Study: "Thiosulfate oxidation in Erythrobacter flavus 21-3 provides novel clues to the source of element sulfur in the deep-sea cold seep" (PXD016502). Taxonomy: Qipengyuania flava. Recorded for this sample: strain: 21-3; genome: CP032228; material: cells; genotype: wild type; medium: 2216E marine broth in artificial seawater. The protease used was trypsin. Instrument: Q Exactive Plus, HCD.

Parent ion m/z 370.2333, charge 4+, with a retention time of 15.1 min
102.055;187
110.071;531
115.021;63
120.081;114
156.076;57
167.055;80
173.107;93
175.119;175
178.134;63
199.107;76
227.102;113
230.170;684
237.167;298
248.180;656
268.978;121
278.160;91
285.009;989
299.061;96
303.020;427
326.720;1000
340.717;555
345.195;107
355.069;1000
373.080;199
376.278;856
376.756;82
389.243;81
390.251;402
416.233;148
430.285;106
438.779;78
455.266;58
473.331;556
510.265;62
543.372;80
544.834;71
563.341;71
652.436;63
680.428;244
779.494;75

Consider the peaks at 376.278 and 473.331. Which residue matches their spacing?
It works out to 97.053, which fits proline (P) (residue mass 97.053).

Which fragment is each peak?
102.06 imm. E
110.07 imm. H
230.17 cleaved tag
237.17 y2++
340.72 b4++
376.28 y1
390.25 b5++
430.29 b2
438.78 b6++
473.33 y2
543.37 b3
652.44 a4
680.43 b4
779.49 b5

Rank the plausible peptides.
[+229.1629]-LSLHVPEPK[+229.1629]
Reliability: confident, 99%

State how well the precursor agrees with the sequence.
The calculated value is m/z 370.2340, and the resulting error is -2.0 ppm.

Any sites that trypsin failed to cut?
None were missed.

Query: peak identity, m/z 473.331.
m/z 473.331 corresponds to y2, i.e. the last 2 residues (PK), charge 1+.